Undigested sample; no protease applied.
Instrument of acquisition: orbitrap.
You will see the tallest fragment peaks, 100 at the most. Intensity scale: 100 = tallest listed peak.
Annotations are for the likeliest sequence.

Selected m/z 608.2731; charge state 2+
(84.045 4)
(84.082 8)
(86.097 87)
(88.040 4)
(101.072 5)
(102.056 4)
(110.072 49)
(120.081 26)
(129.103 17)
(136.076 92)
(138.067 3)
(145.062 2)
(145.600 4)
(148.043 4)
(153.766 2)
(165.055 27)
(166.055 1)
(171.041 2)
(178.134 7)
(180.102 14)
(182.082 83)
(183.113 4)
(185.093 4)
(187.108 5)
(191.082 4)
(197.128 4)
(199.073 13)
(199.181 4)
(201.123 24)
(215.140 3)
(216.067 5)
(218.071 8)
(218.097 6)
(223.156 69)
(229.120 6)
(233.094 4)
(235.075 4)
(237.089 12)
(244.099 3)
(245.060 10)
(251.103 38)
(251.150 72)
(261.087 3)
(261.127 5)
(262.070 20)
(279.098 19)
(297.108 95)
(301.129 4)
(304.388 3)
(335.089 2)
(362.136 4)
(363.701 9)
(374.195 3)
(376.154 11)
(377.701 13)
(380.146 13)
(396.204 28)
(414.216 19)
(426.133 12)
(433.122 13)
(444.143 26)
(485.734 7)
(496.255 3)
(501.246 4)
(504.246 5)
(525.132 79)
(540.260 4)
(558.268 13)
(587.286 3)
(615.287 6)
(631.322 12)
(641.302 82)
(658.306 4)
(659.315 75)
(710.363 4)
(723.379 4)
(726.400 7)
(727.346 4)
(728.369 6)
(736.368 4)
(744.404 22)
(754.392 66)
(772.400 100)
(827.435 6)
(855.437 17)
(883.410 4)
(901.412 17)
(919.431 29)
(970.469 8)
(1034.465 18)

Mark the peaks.
b7 772.40 | y2 297.11 | immonium Y 136.08 | immonium L/I 86.10 | y1 182.08 | b6-H2O 641.30 | b6 659.32 | b2 251.15 | a2 223.16 | b7-H2O 754.39 | immonium H 110.07 | int YS 251.10 | b8 919.43 | b3-H2O 396.20 | y3 444.14 | a7 744.40 | b3 414.22 | y2-H2O 279.10 | b9 1034.47 | b8-CH4SO 855.44 | b5 558.27 | y3-CH4SO 380.15 | b7-H2O^2 377.70 | y3-H2O 426.13 | a6 631.32 | int LM(ox)D 376.15 | b9-CH4SO 970.47 | int LM(ox) 261.13 | immonium D 88.04 | int YS-H2O 233.09 | int TL-H2O 197.13 | b4 501.25 | b5-H2O 540.26 | int TL 215.14 | int SG 145.06

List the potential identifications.
HIYSGTLM(ox)DY
Certainty: 99%

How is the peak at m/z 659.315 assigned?
Ion b6 is the peak at m/z 659.315: the first 6 residues (HIYSGT), charge 1+.

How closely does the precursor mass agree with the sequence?
Using the theoretical m/z of 608.2712, one obtains an error of +3.2 ppm.